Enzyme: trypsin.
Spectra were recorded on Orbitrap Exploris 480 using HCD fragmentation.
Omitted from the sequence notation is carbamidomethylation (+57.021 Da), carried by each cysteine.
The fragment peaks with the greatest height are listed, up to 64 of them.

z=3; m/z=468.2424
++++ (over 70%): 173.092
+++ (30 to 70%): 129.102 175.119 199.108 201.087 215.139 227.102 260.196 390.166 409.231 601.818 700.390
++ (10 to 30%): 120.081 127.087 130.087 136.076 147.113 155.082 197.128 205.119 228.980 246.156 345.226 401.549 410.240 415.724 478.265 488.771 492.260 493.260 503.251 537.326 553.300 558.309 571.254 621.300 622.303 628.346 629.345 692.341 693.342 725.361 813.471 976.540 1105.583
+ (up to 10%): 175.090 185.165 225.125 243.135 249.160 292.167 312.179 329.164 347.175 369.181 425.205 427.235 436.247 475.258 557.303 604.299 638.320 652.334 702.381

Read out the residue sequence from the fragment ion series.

Precursor record: m/z 468.2424 | charge 3+ | neutral mass 1401.705 Da.

Stepping through the y ions from the C-terminus, beginning from water plus a proton (19.018):
y1 175.119: +156.101 = R
y2 312.179: +137.060 = H
y3 409.231: +97.052 = P
y4 537.326: +128.095 = K
y5 700.390: +163.064 = Y
y6 813.471: +113.081 = L/I
y7 976.540: +163.069 = Y
y8 1105.583: +129.043 = E
Delta mass, final y ion to intact peptide (MH+): 297.13 = an unresolved gap

These steps get as far as <297.13>EYLYKPHR, leaving the gaps open. Read L as L or I.

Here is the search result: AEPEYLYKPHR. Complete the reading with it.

- AEP: calculated 297.132, observed 297.13
Calculated mass 1401.704 Da; observed 1401.705 Da.

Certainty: very high
Peak labels:
mz,ion
136.076,imm Y
173.092,a2+
175.119,y1+
201.087,b2+
205.119,y3++
312.179,y2+
390.166,internal PEY
401.549,y9+++
409.231,y3+
488.771,y7++
503.251,internal PEYL
537.326,y4+
553.300,y8++
601.818,y9++
700.390,y5+
813.471,y6+
976.540,y7+
1105.583,y8+